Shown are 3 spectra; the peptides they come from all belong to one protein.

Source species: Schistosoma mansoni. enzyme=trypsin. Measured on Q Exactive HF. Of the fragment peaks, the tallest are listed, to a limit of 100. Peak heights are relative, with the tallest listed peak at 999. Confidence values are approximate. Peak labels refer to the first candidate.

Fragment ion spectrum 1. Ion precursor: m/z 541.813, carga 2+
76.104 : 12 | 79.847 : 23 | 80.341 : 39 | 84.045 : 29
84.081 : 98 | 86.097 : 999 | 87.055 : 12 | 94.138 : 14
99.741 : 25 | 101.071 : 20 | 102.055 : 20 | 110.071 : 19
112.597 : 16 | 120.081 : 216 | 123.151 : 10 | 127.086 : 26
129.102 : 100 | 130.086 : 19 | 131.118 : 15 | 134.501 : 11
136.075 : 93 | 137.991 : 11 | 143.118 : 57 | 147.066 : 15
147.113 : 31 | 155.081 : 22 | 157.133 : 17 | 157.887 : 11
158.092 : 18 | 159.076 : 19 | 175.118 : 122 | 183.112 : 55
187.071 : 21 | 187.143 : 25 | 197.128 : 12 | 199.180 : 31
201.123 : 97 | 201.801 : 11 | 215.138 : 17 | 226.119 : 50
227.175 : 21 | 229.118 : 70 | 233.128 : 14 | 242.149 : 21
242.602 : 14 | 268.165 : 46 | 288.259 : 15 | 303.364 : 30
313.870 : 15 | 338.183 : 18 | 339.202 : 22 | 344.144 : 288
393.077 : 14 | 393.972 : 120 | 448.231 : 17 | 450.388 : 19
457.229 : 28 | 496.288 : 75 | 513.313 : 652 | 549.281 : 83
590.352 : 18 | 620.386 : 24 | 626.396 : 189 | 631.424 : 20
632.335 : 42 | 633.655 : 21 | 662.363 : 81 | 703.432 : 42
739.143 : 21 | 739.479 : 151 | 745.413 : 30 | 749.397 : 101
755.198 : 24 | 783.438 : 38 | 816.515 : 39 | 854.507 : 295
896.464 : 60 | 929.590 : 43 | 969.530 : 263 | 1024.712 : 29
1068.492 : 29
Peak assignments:
84.045	immonium Q-NH3
86.097	immonium L/I
101.071	immonium Q
158.092	y1-NH3
175.118	y1
199.180	int(LL-CO)
201.123	a2
226.119	int(PQ)
227.175	int(LL)
229.118	b2
242.149	int(QI)
339.202	int(LPQ)
344.144	b3
457.229	b4
496.288	y4-NH3
513.313	y4
626.396	y5
739.479	y6
854.507	y7
969.530	y8
What it could be:
1) IDDLLPQIR [high]
Probably mixed in: GPLILTSLAAK/2 at m/z 542.34, with y1 147.113, b2 155.081, b3 268.165, y6 590.352, y7 703.432, y8 816.515

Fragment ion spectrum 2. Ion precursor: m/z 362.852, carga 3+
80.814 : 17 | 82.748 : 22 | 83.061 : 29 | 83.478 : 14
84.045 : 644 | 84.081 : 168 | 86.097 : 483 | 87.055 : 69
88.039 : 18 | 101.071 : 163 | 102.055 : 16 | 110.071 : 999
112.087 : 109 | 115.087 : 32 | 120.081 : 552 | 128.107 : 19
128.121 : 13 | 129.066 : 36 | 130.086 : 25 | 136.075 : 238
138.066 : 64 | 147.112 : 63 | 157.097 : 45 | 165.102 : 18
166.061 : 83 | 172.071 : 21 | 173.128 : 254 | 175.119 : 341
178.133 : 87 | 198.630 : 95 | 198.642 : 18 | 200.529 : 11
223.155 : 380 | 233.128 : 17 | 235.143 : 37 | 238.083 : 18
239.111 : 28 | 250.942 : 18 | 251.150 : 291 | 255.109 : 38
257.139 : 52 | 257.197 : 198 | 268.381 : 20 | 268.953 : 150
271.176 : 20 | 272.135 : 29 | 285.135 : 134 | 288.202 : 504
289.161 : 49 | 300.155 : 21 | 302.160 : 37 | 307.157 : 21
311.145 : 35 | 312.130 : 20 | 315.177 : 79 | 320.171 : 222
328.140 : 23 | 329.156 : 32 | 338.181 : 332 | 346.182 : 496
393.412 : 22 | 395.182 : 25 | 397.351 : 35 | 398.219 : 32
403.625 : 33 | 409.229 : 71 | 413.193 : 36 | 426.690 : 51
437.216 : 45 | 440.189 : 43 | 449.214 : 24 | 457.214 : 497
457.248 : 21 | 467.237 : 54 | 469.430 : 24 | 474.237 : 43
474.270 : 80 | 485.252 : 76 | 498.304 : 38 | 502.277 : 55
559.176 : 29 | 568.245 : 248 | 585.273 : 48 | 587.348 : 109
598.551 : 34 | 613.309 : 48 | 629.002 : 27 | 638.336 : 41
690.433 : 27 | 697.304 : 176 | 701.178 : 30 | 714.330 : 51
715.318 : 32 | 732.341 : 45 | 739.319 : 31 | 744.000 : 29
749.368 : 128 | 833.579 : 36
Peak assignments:
84.045	immonium Q-NH3
86.097	immonium L/I
87.055	immonium N
101.071	immonium Q
110.071	immonium H
112.087	immonium R-NH3
120.081	immonium F
172.071	int(GN)
173.128	a2
175.119	y1
223.155	int(LH-CO)
251.150	int(LH)
257.139	int(HF-CO)
272.135	y2-NH3
285.135	int(HF)
289.161	y2
307.157	b5²⁺
320.171	b3-H2O
329.156	y3-NH3
338.181	b3
346.182	y3
398.219	int(LHF)
413.193	int(HFQ)
457.214	y4-NH3
467.237	b4-H2O
474.237	y4
485.252	b4
585.273	y5-NH3
613.309	b5
732.341	y6-NH3
749.368	y6
What it could be:
1) SLHFQQGNR [high]

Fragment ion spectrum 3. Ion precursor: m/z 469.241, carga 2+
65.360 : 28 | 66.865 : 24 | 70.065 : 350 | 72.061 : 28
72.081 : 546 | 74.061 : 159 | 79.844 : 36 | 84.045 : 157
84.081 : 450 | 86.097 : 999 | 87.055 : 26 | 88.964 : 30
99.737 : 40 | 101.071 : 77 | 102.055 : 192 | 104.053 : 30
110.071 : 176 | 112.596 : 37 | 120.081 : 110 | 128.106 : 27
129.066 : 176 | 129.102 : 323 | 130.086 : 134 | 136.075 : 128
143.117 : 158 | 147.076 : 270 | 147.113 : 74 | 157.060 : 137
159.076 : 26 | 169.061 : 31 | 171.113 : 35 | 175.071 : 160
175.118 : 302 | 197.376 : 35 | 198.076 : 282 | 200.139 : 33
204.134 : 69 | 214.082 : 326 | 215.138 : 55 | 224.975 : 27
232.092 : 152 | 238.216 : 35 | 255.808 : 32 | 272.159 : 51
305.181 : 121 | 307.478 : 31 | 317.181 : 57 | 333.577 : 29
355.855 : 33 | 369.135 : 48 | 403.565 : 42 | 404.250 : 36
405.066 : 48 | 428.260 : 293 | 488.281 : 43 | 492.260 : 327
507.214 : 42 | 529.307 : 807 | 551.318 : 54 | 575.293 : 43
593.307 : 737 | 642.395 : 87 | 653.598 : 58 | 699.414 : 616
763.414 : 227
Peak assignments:
74.061	immonium T
86.097	immonium L/I
104.053	immonium M
147.076	a2
157.060	b2-H2O
175.071	b2
175.118	y1
214.082	b3-H2O
232.092	b3
272.159	int(GLT)
428.260	y4-CH4SO
492.260	y4
529.307	y5-CH4SO
575.293	y5-H2O
593.307	y5
642.395	y6-CH4SO
699.414	y7-CH4SO
763.414	y7
What it could be:
1) SSGLTGLM(+15.99)R [high]

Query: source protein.
Signal recognition particle subunit SRP68 (G4VPU6).

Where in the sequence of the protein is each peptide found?
SLHFQQGNR (51-59), IDDLLPQIR (192-200), SSGLTGLMR (617-625).

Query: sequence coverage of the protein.
Residues covered: 27; residues in the protein: 637; coverage: 4%.